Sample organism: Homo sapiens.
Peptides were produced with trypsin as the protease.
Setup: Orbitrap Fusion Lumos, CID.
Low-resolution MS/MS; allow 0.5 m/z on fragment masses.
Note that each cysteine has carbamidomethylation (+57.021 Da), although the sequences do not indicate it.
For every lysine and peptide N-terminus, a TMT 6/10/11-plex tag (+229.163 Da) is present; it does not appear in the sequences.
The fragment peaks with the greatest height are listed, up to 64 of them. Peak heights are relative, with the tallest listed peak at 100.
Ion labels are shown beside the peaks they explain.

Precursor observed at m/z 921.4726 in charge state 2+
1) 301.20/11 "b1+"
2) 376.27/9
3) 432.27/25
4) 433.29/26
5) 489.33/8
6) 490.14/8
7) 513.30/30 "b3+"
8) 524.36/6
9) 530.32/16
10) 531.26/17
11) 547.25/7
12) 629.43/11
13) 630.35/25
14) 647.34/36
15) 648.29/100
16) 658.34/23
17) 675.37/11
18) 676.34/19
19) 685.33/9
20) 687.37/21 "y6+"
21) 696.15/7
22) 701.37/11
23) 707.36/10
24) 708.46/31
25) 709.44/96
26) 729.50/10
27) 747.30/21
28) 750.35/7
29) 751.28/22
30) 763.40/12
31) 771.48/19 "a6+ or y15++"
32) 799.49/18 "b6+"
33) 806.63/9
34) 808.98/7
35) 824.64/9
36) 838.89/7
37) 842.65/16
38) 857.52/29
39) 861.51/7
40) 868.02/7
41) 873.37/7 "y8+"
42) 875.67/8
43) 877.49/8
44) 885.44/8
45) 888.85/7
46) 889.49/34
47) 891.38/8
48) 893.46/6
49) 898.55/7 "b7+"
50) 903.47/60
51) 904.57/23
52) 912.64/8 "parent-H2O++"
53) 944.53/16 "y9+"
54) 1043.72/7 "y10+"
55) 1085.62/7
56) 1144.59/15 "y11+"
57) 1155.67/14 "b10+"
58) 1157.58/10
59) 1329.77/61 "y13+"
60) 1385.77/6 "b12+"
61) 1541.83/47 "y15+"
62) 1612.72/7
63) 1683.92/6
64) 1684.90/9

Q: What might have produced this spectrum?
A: APDGQTVAGEVMGPQR, 99%

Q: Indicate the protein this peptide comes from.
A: WD repeat-containing protein 44 (WDR44, Q5JSH3), residues 324 to 339.

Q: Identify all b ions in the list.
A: b1, b3, b6, b7, b10 and b12.

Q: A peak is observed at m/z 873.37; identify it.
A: The signal at m/z 873.37 is annotated y8+: the last 8 residues (GEVMGPQR), charge 1+.

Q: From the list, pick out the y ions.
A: y6, y8, y9, y10, y11, y13 and y15.